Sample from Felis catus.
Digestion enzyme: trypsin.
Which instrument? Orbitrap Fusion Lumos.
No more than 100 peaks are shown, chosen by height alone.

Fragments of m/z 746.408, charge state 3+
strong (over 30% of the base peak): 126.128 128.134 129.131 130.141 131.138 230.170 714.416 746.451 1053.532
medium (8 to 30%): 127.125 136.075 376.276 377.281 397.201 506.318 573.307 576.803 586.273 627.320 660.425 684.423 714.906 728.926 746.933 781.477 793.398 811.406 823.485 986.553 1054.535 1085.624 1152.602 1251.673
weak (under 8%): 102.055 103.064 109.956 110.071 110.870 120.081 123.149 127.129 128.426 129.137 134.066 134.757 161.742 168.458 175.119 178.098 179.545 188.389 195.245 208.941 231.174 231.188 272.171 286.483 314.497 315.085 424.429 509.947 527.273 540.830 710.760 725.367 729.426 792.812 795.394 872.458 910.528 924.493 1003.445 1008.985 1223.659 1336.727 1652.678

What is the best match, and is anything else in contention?
VREQNPSIEVVYYNK[TMT6plex]GL
Match probability: 99%

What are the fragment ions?
102.055 → imm E
120.081 → b2-NH3++
126.128 → reporter
127.125 → reporter
127.129 → reporter
128.134 → reporter
129.131 → reporter
129.137 → reporter
130.141 → reporter
131.138 → reporter
136.075 → imm Y
230.170 → tag ion
231.174 → tag ion isotope
397.201 → b7-H2O++
527.273 → b9++
576.803 → b10++
627.320 → b5+
660.425 → y4+
793.398 → b7-H2O+
811.406 → b7+
823.485 → y5+
924.493 → b8+
986.553 → y6+
1053.532 → b9+
1054.535 → b9+ isotope
1085.624 → y7+
1152.602 → b10+
1251.673 → b11+

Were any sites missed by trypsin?
2 (after R2 and K15).

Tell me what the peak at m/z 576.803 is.
It is b10++ at m/z 576.803: the first 10 residues (VREQNPSIEV), charge 2+.

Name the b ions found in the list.
b5, b7, b8, b9, b10 and b11.